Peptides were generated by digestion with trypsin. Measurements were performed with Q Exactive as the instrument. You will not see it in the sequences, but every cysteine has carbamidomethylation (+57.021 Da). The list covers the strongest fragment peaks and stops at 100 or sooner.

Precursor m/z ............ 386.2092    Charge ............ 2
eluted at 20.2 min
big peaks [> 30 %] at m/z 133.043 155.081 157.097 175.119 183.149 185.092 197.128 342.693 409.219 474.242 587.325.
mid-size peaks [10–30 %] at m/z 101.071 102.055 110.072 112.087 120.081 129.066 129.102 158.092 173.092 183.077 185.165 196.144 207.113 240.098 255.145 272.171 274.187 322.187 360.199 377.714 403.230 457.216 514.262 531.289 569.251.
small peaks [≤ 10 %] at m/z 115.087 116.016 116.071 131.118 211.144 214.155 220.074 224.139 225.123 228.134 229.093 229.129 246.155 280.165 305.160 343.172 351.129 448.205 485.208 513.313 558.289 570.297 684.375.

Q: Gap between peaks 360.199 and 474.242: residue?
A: The separation is 114.043, consistent with asparagine (N) at residue mass 114.043.

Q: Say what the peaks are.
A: {"y1 +R": 175.119, "y2 +A": 246.155, "y3 +N": 360.199, "y4 +N": 474.242, "y5 +L": 587.325, "y6 +P": 684.375, "y6(2+)": 342.693, "b2 +SP": 185.092, "y1-NH3": 158.092, "y2-NH3": 229.129, "y3-NH3": 343.172, "y4-NH3": 457.216, "y5-NH3": 570.297, "b3-H2O": 280.165, "a2": 157.097, "internal PL-CO": 183.149, "internal PL": 211.144, "internal LN": 228.134, "internal NN": 229.093, "R-NH3 immonium": 112.087}

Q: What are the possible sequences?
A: SPLNNAR
Est. probability: 99%